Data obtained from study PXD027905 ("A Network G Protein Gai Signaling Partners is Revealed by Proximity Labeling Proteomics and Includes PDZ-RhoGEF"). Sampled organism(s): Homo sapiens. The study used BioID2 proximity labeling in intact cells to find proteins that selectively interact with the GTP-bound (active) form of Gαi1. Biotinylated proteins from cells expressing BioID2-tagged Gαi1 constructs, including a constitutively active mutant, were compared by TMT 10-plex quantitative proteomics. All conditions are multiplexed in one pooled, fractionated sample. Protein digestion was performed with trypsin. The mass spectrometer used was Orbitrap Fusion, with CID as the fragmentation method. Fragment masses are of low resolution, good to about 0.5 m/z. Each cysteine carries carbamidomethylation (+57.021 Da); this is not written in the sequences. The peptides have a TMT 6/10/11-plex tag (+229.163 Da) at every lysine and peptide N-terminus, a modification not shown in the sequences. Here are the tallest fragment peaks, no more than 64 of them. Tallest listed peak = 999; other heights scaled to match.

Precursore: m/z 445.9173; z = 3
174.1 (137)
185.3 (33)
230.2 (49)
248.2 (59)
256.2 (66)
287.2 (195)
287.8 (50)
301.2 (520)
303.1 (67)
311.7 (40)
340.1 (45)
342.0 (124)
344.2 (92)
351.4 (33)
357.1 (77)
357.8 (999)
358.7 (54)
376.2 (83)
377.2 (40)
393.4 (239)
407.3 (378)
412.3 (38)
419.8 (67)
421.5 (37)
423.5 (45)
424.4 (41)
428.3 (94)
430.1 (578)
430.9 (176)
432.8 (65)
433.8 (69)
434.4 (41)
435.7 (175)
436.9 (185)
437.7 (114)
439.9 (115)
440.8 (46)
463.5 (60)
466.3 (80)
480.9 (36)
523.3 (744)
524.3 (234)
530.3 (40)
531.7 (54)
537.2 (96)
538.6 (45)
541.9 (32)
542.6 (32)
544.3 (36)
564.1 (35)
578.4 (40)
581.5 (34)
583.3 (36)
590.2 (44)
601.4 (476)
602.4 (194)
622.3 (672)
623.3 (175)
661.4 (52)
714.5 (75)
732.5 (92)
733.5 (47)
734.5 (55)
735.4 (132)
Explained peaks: 357.8 -> b4++ | 523.3 -> y5 | 622.3 -> y6 | 301.2 -> b3++ | 601.4 -> b3 | 407.3 -> b5++ | 524.3 -> y5 13C | 602.4 -> b3 13C | 436.9 -> y8++ | 435.7 -> b6++ | 623.3 -> y6 13C | 735.4 -> y7 | 439.9 -> prec-H2O+++ | 466.3 -> y4 | 714.5 -> b4 | 311.7 -> y6++ | 583.3 -> b3-H2O
Top hit: FSHLVGYGAR
Posterior probability: 0.99
Mods: only the fixed ones; Theoretical neutral mass: 1334.7298 Da; Precursor mass error: +0.2 ppm; From protein: Mitochondrial intermediate peptidase (MIPEP, Q99797); Location: 622-631; Species: Homo sapiens